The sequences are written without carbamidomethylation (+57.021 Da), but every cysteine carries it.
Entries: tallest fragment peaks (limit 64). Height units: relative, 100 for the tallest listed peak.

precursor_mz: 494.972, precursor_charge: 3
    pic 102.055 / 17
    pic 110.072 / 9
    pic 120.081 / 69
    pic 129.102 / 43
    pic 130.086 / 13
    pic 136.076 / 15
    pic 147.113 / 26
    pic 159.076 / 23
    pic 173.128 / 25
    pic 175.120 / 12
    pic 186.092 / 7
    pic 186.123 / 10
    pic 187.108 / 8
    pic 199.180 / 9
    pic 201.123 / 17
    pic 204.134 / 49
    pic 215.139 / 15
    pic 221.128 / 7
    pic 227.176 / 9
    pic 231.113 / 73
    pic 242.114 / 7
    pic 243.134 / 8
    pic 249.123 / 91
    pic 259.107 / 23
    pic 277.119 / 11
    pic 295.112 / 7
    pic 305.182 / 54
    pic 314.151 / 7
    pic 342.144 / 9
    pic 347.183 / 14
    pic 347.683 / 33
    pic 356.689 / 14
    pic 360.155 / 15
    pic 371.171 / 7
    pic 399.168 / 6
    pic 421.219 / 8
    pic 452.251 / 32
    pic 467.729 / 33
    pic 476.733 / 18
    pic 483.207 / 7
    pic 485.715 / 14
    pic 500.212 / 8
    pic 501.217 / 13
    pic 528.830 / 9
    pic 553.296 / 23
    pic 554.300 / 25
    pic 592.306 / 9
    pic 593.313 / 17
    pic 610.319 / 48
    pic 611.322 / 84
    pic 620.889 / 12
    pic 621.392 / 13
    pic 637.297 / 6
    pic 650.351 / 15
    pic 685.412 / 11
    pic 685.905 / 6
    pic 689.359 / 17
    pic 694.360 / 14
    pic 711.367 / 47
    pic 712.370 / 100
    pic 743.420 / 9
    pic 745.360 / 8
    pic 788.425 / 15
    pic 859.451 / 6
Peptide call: LEALANDKVILKR (confidence 90%)
Share of listed intensity explained: 7%; Backbone bonds with an ion: 4 of 12; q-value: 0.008; Measured neutral mass: 1481.894 Da; Order not fixed by the main ion series: A3-L4, A5-K12
Interpreted peaks: y1 at 175.12; y9++ at 528.83; y11++ at 620.89; y12++ at 685.41; b2 at 243.13; a2 at 215.14; immonium E at 102.06; y11++ isotope at 621.39
Probable second peptide in the scan: EFTGTFTGK, charge 2, m/z 494.24; its peaks: y1 at 147.11; y2 at 204.13; b2 at 277.12; y3 at 305.18; y4 at 452.25; y5 at 553.30; y6 at 610.32; y7 at 711.37

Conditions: Proteins were proteolysed with trypsin. Fragmentation by HCD; spectra measured on Orbitrap Exploris 480.